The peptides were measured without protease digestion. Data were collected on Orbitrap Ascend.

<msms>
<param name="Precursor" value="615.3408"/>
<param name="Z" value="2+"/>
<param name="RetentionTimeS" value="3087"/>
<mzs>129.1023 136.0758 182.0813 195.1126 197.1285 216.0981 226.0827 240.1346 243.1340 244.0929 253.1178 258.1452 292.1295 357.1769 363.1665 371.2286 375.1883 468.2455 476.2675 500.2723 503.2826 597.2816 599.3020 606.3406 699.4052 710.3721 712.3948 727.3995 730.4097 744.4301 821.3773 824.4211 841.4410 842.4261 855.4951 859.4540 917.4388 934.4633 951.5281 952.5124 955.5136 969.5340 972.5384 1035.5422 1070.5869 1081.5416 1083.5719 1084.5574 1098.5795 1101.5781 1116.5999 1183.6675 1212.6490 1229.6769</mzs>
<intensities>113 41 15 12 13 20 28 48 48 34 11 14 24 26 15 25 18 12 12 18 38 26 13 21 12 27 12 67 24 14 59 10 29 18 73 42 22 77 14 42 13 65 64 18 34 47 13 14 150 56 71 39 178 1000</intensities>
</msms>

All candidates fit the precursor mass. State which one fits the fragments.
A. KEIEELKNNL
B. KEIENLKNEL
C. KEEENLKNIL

Candidate B: KEIENLKNEL.

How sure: 99%
Fragment annotation: 375.1883: y3 +NEL, 503.2826: y4 +K, 730.4097: y6 +NL, 859.4540: y7 +E, 972.5384: y8 +I, 1101.5781: y9 +E, 258.1452: b2 +KE, 371.2286: b3 +I, 500.2723: b4 +E, 727.3995: b6 +NL, 855.4951: b7 +K, 969.5340: b8 +N, 1098.5795: b9 +E, 243.1340: y2-18, 357.1769: y3-18, 712.3948: y6-18, 841.4410: y7-18, 842.4261: y7-17, 955.5136: y8-17, 1083.5719: y9-18, 1084.5574: y9-17, 240.1346: b2-18, 710.3721: b6-17, 951.5281: b8-18, 952.5124: b8-17, 476.2675: b8-18(2+), 699.4052: a6, 1070.5869: a9, 606.3406: parent-18(2+), 1229.6769: parent